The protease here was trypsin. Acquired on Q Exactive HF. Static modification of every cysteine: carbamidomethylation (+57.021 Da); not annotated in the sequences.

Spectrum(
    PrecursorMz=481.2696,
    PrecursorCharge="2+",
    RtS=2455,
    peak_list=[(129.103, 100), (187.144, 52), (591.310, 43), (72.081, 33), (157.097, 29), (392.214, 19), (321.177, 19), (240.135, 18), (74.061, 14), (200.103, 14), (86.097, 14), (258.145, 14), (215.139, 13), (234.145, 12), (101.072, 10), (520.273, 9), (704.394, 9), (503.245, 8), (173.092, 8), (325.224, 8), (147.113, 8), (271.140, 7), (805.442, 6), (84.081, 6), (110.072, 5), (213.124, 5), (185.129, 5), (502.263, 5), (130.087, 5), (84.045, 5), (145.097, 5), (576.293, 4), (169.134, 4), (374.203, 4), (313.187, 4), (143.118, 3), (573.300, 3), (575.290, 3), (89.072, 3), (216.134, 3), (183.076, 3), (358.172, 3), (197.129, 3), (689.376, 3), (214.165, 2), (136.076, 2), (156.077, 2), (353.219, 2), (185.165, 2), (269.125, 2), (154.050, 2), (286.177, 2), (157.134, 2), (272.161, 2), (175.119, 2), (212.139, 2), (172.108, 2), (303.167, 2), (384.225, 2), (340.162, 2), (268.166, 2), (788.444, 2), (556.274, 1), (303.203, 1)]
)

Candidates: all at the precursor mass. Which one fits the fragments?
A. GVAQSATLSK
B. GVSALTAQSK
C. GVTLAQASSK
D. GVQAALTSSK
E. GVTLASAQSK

Final answer: C, GVTLAQASSK. Match counts for b and y ions: 4 for A, 4 for B, 10 for C, 5 for D and 8 for E.

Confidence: secure, 99%
Labelled peaks:
immonium V: 72.081
immonium T: 74.061
immonium Q-NH3: 84.045
immonium K-NH3: 84.081
immonium L/I: 86.097
immonium Q: 101.072
a2: 129.103
y1-NH3: 130.087
y1: 147.113
b2: 157.097
int(LA-CO): 157.134
int(AQ-CO): 172.108
int(LA): 185.129
int(TL-CO): 187.144
int(TL-H2O): 197.129
int(AQ): 200.103
int(TL): 215.139
y2-H2O: 216.134
y2: 234.145
b3-H2O: 240.135
b3: 258.145
int(TLA-H2O): 268.166
int(AQA): 271.140
int(TLA): 286.177
y3-H2O: 303.167
int(LAQ): 313.187
y3: 321.177
b4-H2O: 353.219
int(AQAS): 358.172
y4-H2O: 374.203
int(LAQA): 384.225
y4: 392.214
y5-H2O: 502.263
y5-NH3: 503.245
y5: 520.273
y6-H2O: 573.300
y6: 591.310
y7: 704.394
y8: 805.442